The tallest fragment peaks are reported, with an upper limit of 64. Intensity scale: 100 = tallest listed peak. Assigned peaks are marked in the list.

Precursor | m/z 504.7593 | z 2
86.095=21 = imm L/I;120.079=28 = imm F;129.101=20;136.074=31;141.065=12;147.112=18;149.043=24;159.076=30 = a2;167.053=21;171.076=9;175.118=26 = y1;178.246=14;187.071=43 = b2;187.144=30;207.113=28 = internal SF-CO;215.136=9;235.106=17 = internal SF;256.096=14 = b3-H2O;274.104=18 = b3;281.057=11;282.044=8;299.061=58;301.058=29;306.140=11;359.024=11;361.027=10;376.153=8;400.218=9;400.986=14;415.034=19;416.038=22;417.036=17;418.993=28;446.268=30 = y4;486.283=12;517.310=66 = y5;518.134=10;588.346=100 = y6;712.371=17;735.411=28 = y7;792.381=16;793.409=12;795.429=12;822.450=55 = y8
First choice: GESFAASIAR, probability 99%
Modifications: none | Calculated mass: 1007.5036 Da | Error: +0.4 ppm | Bond coverage: 6 of 9 | Order taken from the database: G1-E2, S7-A9

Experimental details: Conditions of this sample: organism: Saccharomyces cerevisiae. The digest was prepared with trypsin. Fragment ions were generated by HCD.